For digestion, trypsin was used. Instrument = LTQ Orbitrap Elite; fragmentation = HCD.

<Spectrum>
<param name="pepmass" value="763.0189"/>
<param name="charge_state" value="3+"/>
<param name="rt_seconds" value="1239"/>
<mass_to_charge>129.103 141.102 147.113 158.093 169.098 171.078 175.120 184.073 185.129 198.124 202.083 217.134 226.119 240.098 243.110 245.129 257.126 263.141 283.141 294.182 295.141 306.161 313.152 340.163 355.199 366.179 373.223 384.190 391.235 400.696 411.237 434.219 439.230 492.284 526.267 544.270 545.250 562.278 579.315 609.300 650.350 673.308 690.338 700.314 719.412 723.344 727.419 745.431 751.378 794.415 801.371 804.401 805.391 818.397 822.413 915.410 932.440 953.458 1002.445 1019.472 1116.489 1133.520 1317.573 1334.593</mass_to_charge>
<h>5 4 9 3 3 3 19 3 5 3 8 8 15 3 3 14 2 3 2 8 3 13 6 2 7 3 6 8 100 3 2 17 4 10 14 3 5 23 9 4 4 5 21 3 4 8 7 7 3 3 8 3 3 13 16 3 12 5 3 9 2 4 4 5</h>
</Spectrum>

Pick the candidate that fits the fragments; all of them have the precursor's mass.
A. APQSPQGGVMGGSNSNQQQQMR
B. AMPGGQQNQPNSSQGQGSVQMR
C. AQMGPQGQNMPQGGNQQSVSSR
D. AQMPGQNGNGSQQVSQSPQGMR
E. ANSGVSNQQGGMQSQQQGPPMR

The answer is A.

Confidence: 0.99
What each peak is: 141.102 is a2; 158.093 is y1-NH3; 169.098 is b2; 175.120 is y1; 184.073 is int(SN-H2O); 198.124 is int(PQ-CO); 202.083 is int(SN); 226.119 is int(PQ); 243.110 is int(NQ); 257.126 is int(QQ); 283.141 is int(PQG); 295.141 is int(PQS-H2O); 306.161 is y2; 313.152 is int(PQS); 340.163 is int(PQGG); 366.179 is b4-H2O; 384.190 is b4; 434.219 is y3; 439.230 is int(PQGGV); 544.270 is y4-H2O; 545.250 is y4-NH3; 562.278 is y4; 609.300 is b6; 673.308 is y5-NH3; 690.338 is y5; 723.344 is b8; 794.415 is a9; 801.371 is y6-NH3; 804.401 is b9-H2O; 805.391 is b9-NH3; 818.397 is y6; 822.413 is b9; 915.410 is y7-NH3; 932.440 is y7; 953.458 is b10; 1002.445 is y8-NH3; 1019.472 is y8; 1116.489 is y9-NH3; 1133.520 is y9; 1317.573 is y12-NH3; 1334.593 is y12